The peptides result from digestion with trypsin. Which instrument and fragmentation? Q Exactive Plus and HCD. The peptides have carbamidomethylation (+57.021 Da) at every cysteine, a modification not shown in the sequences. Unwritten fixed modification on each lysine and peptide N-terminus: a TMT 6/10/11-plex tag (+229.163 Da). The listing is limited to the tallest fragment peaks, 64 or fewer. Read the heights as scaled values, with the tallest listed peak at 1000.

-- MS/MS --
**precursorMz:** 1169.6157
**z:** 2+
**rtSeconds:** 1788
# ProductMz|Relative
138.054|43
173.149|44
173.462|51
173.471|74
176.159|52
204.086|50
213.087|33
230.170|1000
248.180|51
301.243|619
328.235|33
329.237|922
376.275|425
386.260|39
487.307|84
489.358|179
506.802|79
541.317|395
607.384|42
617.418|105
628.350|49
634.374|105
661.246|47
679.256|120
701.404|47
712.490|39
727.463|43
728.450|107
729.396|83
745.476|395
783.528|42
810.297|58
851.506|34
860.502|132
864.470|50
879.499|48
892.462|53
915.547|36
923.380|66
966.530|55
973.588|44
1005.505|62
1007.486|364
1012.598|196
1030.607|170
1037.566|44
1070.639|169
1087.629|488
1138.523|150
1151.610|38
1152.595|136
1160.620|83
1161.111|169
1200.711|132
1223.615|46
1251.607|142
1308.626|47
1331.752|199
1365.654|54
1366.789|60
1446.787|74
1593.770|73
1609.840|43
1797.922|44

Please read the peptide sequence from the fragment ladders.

The neutral mass is 2337.217 Da for the 2+ precursor at m/z 1169.6157.

y series, read from the C-terminus, starting from water plus a proton (19.018):
y1 376.275: +357.257 = K(+229.16)
y2 489.358: +113.083 = L/I
y3 617.418: +128.060 = Q
y4 745.476: +128.058 = Q
y5 860.502: +115.026 = D
y6 973.588: +113.086 = L/I
y7 1030.607: +57.019 = G
y8 1087.629: +57.022 = G
y9 1200.711: +113.082 = L/I
y10 1331.752: +131.041 = M
y11 1446.787: +115.035 = D
y12 1609.840: +163.053 = Y
y14 1797.922: +188.082 = a gap that may be S + T (this step gives no order)
End of the y ladder to MH+: 540.30 = a stretch of undetermined residues

b ions read from the N-terminal end; the starting point is a proton (1.007):
b1 329.237: +328.230 = V with the terminal +229.16
b3 541.317: +212.080 = a gap that may be D + P (this step gives no order)
b4 628.350: +87.033 = S
b5 729.396: +101.046 = T
b6 892.462: +163.066 = Y
b7 1007.486: +115.024 = D
b8 1138.523: +131.037 = M
b9 1251.607: +113.084 = L/I
b10 1308.626: +57.019 = G
b11 1365.654: +57.028 = G
b13 1593.770: +228.116 = a gap that may be D + L/I, or E + V (this step gives no order)

These singly charged ions give only part of the sequence: V[212.080]STYDMLGGLDQQLK. Leu and Ile weigh the same, so both are written L.

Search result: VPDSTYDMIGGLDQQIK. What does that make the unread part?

The gap of 212.080 is PD, calculated 212.080.
The whole peptide comes to 2337.229 Da, against 2337.217 measured.

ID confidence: 99%
Annotated peaks:
213.087: int(PD)
230.170: intact tag
301.243: a1
329.237: b1
376.275: y1
489.358: y2
541.317: b3
617.418: y3
628.350: b4
679.256: int(PDSTYD)
701.404: a5
727.463: y4-18
728.450: y4-17
729.396: b5
745.476: y4
860.502: y5
864.470: a6
892.462: b6
973.588: y6
1005.505: y16^2+
1007.486: b7
1012.598: y7-18
1030.607: y7
1087.629: y8
1138.523: b8
1160.620: precursor-18^2+
1161.111: precursor-17^2+
1200.711: y9
1223.615: a9
1251.607: b9
1308.626: b10
1331.752: y10
1365.654: b11
1446.787: y11
1593.770: b13
1609.840: y12
1797.922: y14